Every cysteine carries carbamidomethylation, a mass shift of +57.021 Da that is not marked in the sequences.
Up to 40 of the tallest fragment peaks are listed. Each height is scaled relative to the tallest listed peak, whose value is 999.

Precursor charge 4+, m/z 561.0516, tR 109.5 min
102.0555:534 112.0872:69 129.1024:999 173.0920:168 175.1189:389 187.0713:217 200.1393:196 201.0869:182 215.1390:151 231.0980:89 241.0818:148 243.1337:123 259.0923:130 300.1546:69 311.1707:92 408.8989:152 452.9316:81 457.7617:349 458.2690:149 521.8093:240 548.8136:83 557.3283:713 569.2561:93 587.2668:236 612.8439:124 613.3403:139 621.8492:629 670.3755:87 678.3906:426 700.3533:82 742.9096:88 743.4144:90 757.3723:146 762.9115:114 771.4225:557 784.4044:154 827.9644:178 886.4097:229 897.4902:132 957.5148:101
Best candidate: KAEEELGELEAKLNENLRR, 0.99
Calculated mass: 2240.1761 Da; Mass error: +0.5 ppm; Cleavages seen: 10 of 18; Protein: Structural maintenance of chromosomes protein 3 (SMC3, Q9UQE7); Protein positions: 684-702; Neutral mass: 2240.177 Da; Order not fixed by the main ion series: K1-A2, L13-R18
Fragment ions: 175.1189 y1 +R | 457.7617 y7^2 | 521.8093 y8^2 +K | 557.3283 y9^2 +A | 621.8492 y10^2 +E | 678.3906 y11^2 +L | 742.9096 y12^2 +E | 771.4225 y13^2 +G | 827.9644 y14^2 +L | 200.1393 b2 +KA | 587.2668 b5 +EEE | 700.3533 b6 +L | 757.3723 b7 +G | 886.4097 b8 +E | 784.4044 y6-NH3 | 897.4902 y7-NH3 | 548.8136 y9-NH3^2 | 612.8439 y10-H2O^2 | 613.3403 y10-NH3^2 | 762.9115 y13-NH3^2 | 311.1707 b3-H2O | 569.2561 b5-H2O | 173.0920 int. AE-CO | 187.0713 int. GE | 201.0869 int. AE | 215.1390 int. EL-CO | 231.0980 int. EE-CO | 241.0818 int. EE-H2O | 243.1337 int. EL | 259.0923 int. EE | 300.1546 int. ELG | 102.0555 Imm-E | 112.0872 Imm-R-NH3 | 743.4144 y12^2 isotope

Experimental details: Origin (species): Homo sapiens. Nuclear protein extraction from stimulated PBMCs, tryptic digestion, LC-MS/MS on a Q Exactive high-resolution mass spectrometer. Sample conditions: material: peripheral blood mononuclear cells; treatment: inflammatory stimulation; extract: nuclear proteins; method: Q Exactive LC-MS/MS. The proteins were cleaved with trypsin. Fragmentation technique: HCD.